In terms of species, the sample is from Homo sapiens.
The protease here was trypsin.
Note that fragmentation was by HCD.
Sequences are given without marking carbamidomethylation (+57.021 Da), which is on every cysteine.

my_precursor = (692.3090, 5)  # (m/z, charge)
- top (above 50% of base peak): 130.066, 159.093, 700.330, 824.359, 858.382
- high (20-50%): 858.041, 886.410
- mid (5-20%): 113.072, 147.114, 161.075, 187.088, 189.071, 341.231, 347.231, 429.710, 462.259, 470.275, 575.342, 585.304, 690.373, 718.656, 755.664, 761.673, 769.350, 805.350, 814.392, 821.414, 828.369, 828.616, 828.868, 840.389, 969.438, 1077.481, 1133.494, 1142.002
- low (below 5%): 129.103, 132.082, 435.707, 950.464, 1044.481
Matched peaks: 147.114 is y1 +K | 347.231 is y3 +TV | 462.259 is y4 +D | 575.342 is y5 +I | 690.373 is y6 +D | 821.414 is y7 +M | 950.464 is y8 +E | 969.438 is y16++ | 1077.481 is y18++ +SE | 718.656 is y18+++ | 1142.002 is y19++ +E | 761.673 is y19+++ | 805.350 is y20+++ +M | 824.359 is y21+++ +G | 858.041 is y22+++ +T | 341.231 is b3 +RLA | 470.275 is b4 +E | 585.304 is b5 +D | 700.330 is b6 +D | 886.410 is b7 +W | 1044.481 is b9 +TG | 129.103 is y1-H2O | 1133.494 is y19-NH3++ | 161.075 is int. GM-CO | 189.071 is int. GM | 159.093 is imm W | 858.382 is y22+++ M+1
Assignment: RLAEDDWTGMESEEENKKDDEEMDIDTVK [confident]
Modified residues: none | Formula: C141H221N37O60S2 | Theoretical neutral mass: 3456.4821 Da | Precursor mass error: +7.7 ppm | Explained intensity: 76% | Bond coverage: 17 of 28 | Protein: Snurportin-1 (SNUPN, O95149) | Residues: 64-92 | Species: Homo sapiens | Measured neutral mass: 3456.509 Da